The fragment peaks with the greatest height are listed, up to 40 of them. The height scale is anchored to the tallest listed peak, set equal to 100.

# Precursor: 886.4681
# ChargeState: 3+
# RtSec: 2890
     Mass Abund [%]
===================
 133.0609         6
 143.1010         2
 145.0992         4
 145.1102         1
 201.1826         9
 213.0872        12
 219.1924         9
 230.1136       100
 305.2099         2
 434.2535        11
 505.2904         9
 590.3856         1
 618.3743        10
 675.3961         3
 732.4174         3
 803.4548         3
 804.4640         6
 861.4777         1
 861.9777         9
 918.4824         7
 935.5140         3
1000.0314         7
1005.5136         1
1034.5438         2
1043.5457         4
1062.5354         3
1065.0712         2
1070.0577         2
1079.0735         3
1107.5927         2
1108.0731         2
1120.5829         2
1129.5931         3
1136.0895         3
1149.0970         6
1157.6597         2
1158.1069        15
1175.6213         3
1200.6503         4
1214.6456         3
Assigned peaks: y1 = 133.0609 | y2 = 230.1136 | b1 = 434.2535 | b2 = 505.2904 | b3 = 618.3743 | b4 = 675.3961 | b5 = 732.4174 | b6 = 803.4548 | b7 = 918.4824 | b8 = 1005.5136 | b9 = 1062.5354 | b10 = 1175.6213 | b11++ = 804.4640 | b12++ = 861.9777 | b13++ = 935.5140 | b14++ = 1000.0314 | b15++ = 1043.5457 | b16++ = 1079.0735 | b17++ = 1129.5931 | b18++ = 1158.1069 | b19++ = 1214.6456 | y2-NH3 = 213.0872 | b15-H2O++ = 1034.5438 | b16-H2O++ = 1070.0577 | b17-H2O++ = 1120.5829 | b18-H2O++ = 1149.0970 | a3 = 590.3856 | intact tag = 305.2099
Potential peptides:
1) (itraq8)-EALGGADSGLK(itraq8)DFESATGIPN	almost certain, 99%
Elemental formula: C101[13C]14H185N29[15N]2O40
Mass error: +0.7 ppm
Observed mass: 2656.382 Da
Termini: one end was not made by the enzyme
Order not shown by the fragments: none

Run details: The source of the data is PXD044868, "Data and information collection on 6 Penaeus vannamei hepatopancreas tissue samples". This sample is of Penaeus vannamei origin. Sample conditions: material: hepatopancreas; treatment: white spot syndrome virus infection; time: 12 h post infection. The proteins were cleaved with trypsin. Instrument = Q Exactive HF.